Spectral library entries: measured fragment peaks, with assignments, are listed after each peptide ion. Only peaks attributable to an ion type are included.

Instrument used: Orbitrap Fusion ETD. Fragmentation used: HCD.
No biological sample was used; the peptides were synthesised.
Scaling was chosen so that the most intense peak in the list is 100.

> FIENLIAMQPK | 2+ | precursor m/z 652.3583
[101.07,1] (immonium Q)
[102.05,1] (immonium E)
[120.08,37] (immonium F)
[129.10,3] (y1-H2O)
[147.11,3] (y1)
[185.13,1] (IA internal)
[200.14,2] (NL-CO internal)
[215.14,2] (IE-CO internal)
[216.10,1] (EN-CO internal)
[226.08,3] (EN-H2O internal)
[226.15,5] (y2-H2O)
[228.13,3] (NL internal)
[233.16,100] (a2)
[243.13,4] (IE internal)
[244.09,7] (EN internal)
[244.17,36] (y2)
[260.11,3] (MQ internal)
[261.16,30] (b2)
[298.21,1] (LIA internal)
[316.17,2] (IAM internal)
[331.14,4] (AMQ internal)
[339.17,5] (IEN-H2O internal)
[341.22,4] (NLI internal)
[354.21,8] (y3-H2O)
[355.20,11] (y3-NH3)
[357.18,15] (IEN internal)
[372.23,9] (y3)
[390.20,8] (b3)
[412.26,3] (NLIA internal)
[444.23,5] (IAMQ internal)
[470.26,7] (IENL internal)
[476.25,2] (a4)
[486.23,1] (b4-H2O)
[487.22,6] (b4-NH3)
[503.26,15] (y4)
[504.25,10] (b4)
[574.30,47] (y5)
[589.33,5] (a5)
[600.30,6] (b5-NH3)
[617.33,12] (b5)
[643.35,1] (prec-H2O^2)
[643.84,1] (prec-NH3^2)
[687.39,51] (y6)
[713.39,1] (b6-NH3)
[730.41,1] (b6)
[897.48,2] (y8-NH3)
[914.51,24] (y8)
[1025.54,5] (y9-H2O)
[1026.53,7] (y9-NH3)
[1027.52,2] (y9-NH3 M+1)
[1043.55,52] (y9)
[1156.63,3] (y10)
Probability correct: 99%

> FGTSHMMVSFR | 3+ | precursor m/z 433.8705
[104.05,4] (immonium M)
[110.07,9] (immonium H)
[120.08,100] (immonium F)
[158.09,2] (y1-NH3)
[175.12,7] (y1)
[177.10,5] (a2)
[197.10,2] (SH-CO internal)
[205.10,4] (b2)
[225.10,6] (SH internal)
[269.11,3] (HM internal)
[326.14,3] (TSH internal)
[356.14,2] (SHM internal)
[383.17,4] (GTSH internal)
[392.19,2] (y3-NH3)
[409.22,13] (y3)
[454.22,23] (y7^2)
[488.73,2] (y8-H2O^2)
[497.73,11] (y8^2)
[508.29,15] (y4)
[512.22,2] (b5-H2O)
[530.24,3] (b5)
[548.26,5] (y9^2)
[567.76,12] (y10-H2O^2)
[576.77,31] (y10^2)
[639.33,33] (y5)
[770.37,35] (y6)
[907.43,6] (y7)
Probability correct: 99%

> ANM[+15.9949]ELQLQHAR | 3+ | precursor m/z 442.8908
[101.07,15] (immonium Q)
[110.07,16] (immonium H)
[158.09,5] (a2)
[169.06,31] (b2-NH3)
[175.12,20] (y1)
[186.09,32] (b2)
[192.11,13] (y3^2)
[242.15,15] (LQ internal)
[246.16,33] (y2)
[247.63,7] (y4-NH3^2)
[249.09,8] (M[+15.9949]E-CO internal)
[259.07,5] (M[+15.9949]E-H2O internal)
[262.08,7] (NM[+15.9949] internal)
[277.08,16] (M[+15.9949]E internal)
[312.68,13] (y5^2)
[316.10,9] (b3-NH3)
[333.12,7] (b3)
[353.19,9] (ELQ-H2O internal)
[368.20,42] (y6-NH3^2)
[371.19,6] (ELQ internal)
[376.71,21] (y6^2)
[377.21,6] (y6^2 M+1)
[383.21,100] (y3)
[390.17,14] (M[+15.9949]EL internal)
[419.21,9] (y10^3)
[421.56,6] (prec-CH4SO^3)
[433.25,68] (y7^2)
[437.21,6] (prec-NH3^3)
[445.14,8] (b4-NH3)
[488.77,30] (y8-H2O^2)
[497.77,30] (y8^2)
[511.27,73] (y4)
[518.23,5] (M[+15.9949]ELQ internal)
[539.29,23] (y9-CH4SO^2)
[562.78,5] (y9-NH3^2)
[571.29,36] (y9^2)
[619.80,8] (y10-NH3^2)
[624.36,73] (y5)
[628.31,7] (y10^2)
[752.42,52] (y6)
[865.50,23] (y7)
[994.55,9] (y8)
Probability correct: 99%